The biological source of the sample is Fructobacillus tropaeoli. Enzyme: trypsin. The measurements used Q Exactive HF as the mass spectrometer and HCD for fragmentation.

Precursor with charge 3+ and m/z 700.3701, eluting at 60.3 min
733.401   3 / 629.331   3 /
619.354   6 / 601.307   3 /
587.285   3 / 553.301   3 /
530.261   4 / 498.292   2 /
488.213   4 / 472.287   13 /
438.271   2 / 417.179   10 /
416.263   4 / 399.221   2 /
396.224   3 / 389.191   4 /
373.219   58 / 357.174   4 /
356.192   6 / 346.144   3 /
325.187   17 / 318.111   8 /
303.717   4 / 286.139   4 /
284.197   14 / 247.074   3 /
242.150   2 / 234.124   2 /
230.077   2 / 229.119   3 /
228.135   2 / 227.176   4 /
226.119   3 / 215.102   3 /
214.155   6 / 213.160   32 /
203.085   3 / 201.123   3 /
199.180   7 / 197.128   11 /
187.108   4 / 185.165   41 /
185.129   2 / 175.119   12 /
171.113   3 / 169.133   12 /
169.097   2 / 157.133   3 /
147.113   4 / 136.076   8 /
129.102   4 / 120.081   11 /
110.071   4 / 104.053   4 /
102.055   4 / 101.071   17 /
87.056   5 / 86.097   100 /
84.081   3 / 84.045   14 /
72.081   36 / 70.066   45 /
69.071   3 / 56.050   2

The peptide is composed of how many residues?
The peptide has 19 residues.

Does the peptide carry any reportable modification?
No modification to report.

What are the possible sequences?
IVAMDVAPVQIDNNFVPTR - very high, 99%

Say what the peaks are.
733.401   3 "y6" / 629.331   3 "b6" /
619.354   6 "y5" / 601.307   3 "?" /
587.285   3 "?" / 553.301   3 "internal PVQID" /
530.261   4 "b5" / 498.292   2 "?" /
488.213   4 "?" / 472.287   13 "y4" /
438.271   2 "internal PVQI" / 417.179   10 "internal VAMD" /
416.263   4 "?" / 399.221   2 "?" /
396.224   3 "internal APVQ" / 389.191   4 "?" /
373.219   58 "y3" / 357.174   4 "internal QID" /
356.192   6 "y3-NH3" / 346.144   3 "internal MDV" /
325.187   17 "internal PVQ" / 318.111   8 "internal AMD" /
303.717   4 "?" / 286.139   4 "internal DVA" /
284.197   14 "b3" / 247.074   3 "internal MD" /
242.150   2 "internal QI" / 234.124   2 "?" /
230.077   2 "internal DN" / 229.119   3 "internal ID" /
228.135   2 "y4-NH3++" / 227.176   4 "?" /
226.119   3 "?" / 215.102   3 "internal DV" /
214.155   6 "internal QI-CO" / 213.160   32 "b2" /
203.085   3 "internal AM" / 201.123   3 "internal ID-CO" /
199.180   7 "?" / 197.128   11 "internal PV" /
187.108   4 "internal DV-CO" / 185.165   41 "a2" /
185.129   2 "?" / 175.119   12 "y1" /
171.113   3 "internal VA" / 169.133   12 "internal PV-CO" /
169.097   2 "internal AP" / 157.133   3 "?" /
147.113   4 "?" / 136.076   8 "?" /
129.102   4 "?" / 120.081   11 "F immonium" /
110.071   4 "?" / 104.053   4 "M immonium" /
102.055   4 "?" / 101.071   17 "Q immonium" /
87.056   5 "N immonium" / 86.097   100 "L/I immonium" /
84.081   3 "?" / 84.045   14 "Q-NH3 immonium" /
72.081   36 "V immonium" / 70.066   45 "P immonium" /
69.071   3 "?" / 56.050   2 "?"